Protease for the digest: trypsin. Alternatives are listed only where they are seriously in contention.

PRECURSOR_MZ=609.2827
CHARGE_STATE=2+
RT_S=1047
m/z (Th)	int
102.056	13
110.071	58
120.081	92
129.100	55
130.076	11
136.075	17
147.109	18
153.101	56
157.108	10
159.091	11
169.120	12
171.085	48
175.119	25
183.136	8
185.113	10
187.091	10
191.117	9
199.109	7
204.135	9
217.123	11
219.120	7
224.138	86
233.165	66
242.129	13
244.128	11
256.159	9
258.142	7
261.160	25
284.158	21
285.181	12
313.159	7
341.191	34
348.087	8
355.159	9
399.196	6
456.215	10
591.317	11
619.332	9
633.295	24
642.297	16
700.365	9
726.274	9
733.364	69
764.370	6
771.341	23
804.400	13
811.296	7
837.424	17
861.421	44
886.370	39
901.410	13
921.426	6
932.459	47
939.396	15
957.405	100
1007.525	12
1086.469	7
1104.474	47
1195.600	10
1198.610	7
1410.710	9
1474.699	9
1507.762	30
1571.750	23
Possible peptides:
1) IFADEWDHGK (prob. 99%)
Chemical formula: C56H76N14O17; Calculated mass: 1216.5513 Da; Precursor mass error: -0.4 ppm; Intensity explained: 39%; Neutral mass: 1216.551 Da; Residues the ladder does not order: G9-K10
Fragment matches:
102.056,imm. E
110.071,imm. H
120.081,imm. F
159.091,imm. W
204.135,y2
233.165,a2
261.160,b2
341.191,y3
456.215,y4
642.297,y5
771.341,y6
886.370,y7
939.396,y8-H2O
957.405,y8
1086.469,y9-H2O
1104.474,y9